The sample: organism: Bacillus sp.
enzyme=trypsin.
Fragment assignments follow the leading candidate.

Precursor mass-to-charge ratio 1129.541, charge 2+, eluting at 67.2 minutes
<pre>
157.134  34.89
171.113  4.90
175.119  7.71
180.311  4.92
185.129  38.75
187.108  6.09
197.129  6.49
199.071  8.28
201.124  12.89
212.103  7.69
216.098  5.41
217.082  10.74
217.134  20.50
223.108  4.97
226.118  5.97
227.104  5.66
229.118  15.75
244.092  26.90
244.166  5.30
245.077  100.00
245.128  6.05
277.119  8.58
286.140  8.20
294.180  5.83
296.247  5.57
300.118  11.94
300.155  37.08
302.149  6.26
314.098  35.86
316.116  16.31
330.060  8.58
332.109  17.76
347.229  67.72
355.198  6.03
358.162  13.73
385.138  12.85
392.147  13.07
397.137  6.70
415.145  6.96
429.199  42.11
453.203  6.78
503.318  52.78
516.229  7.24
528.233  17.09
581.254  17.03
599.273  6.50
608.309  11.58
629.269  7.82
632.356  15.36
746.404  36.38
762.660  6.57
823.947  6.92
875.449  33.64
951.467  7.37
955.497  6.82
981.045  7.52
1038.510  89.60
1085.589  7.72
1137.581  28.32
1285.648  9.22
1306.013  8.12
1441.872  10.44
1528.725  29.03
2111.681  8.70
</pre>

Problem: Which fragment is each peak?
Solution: 245.077: int DE | 1038.510: y9+ | 347.229: y3+ | 503.318: y5+ | 429.199: b4+ | 185.129: b2+ | 300.155: b3+ | 746.404: y7+ | 314.098: int DES-H2O | 157.134: a2+ | 875.449: y8+ | 1528.725: y13+ | 1137.581: y10+ | 244.092: int EN | 332.109: int DES | 229.118: int ID | 632.356: y6+ | 358.162: int IDE | 392.147: int DEF | 201.124: int SL | 217.082: int ES | 277.119: int EF | 199.071: int ES-H2O | 286.140: int EGV | 516.229: b5+ | 599.273: b6-H2O+ | 187.108: int VS | 216.098: int EN-CO

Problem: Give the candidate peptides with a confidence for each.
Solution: AIDESTIDEFVYENEGVSLK
Confidence: very strong

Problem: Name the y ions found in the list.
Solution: y3, y5, y6, y7, y8, y9, y10 and y13.

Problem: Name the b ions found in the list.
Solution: b2, b3, b4 and b5.

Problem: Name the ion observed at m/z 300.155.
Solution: m/z 300.155: b3+, the first 3 residues (AID), charge 1+.